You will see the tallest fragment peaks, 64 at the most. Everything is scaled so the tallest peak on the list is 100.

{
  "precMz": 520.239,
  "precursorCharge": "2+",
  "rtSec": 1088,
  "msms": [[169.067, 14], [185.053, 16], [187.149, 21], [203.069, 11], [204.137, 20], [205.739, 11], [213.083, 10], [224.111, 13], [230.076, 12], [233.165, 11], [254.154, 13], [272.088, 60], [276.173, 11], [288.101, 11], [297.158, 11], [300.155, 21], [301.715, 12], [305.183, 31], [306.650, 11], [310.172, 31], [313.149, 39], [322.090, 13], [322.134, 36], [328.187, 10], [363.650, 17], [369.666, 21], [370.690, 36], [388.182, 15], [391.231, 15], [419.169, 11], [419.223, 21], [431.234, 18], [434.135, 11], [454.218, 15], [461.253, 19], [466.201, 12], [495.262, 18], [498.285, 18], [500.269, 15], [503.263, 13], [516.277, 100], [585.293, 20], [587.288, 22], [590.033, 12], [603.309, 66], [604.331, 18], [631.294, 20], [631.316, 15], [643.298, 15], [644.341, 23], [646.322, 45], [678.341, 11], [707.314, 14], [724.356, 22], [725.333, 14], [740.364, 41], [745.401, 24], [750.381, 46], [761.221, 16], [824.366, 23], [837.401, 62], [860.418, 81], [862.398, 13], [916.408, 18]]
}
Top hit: DSSFSPNTGK - 0.99
Calculated mass: 1038.4618 Da | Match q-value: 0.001 | From protein: Non-selective voltage-gated ion channel VDAC1 (Vdac1, Q9Z2L0) | Protein positions: 100-109 | Organism: Rattus norvegicus | Specificity: one end was not made by the enzyme | Residues whose order the peaks leave open: D1-S2, G9-K10
Peak assignments: 204.137 = y2, 305.183 = y3, 419.223 = y4, 516.277 = y5, 603.309 = y6, 750.381 = y7, 837.401 = y8, 203.069 = b2, 585.293 = y6-18, 454.218 = y9-17^2, 185.053 = b2-18, 272.088 = b3-18, 313.149 = PNT internal

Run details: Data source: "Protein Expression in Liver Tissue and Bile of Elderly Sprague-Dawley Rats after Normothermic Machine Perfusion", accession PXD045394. The specimen is from Rattus norvegicus. Proteolytic enzyme: trypsin. The instrument was impact II.